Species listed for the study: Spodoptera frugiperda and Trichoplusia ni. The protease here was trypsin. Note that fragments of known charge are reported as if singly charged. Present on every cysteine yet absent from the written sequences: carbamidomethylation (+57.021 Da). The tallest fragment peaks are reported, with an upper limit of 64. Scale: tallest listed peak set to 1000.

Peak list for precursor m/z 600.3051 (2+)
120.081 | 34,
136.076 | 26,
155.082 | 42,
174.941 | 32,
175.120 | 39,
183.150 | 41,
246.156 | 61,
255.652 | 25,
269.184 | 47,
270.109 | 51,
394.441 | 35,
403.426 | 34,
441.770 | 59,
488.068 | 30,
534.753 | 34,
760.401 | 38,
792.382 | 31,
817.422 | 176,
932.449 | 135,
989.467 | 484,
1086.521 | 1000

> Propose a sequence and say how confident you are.
1) IPGDGGSQLEAR - 0.99

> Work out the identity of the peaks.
{"155.082": "int(PG)", "175.120": "y1", "183.150": "a2", "246.156": "y2", "270.109": "int(PGD)", "534.753": "y11-H2O++", "760.401": "y7", "817.422": "y8", "932.449": "y9", "989.467": "y10", "1086.521": "y11"}

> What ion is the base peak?
m/z 1086.521 is due to y11, that is, the last 11 residues (PGDGGSQLEAR), charge 1+.

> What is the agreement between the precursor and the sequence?
Theory gives m/z 600.3044; the error is then +1.2 ppm.

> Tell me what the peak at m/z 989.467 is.
That's y10 at m/z 989.467, in other words the last 10 residues (GDGGSQLEAR), charge 1+.

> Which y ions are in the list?
y1, y2, y7, y8, y9, y10 and y11.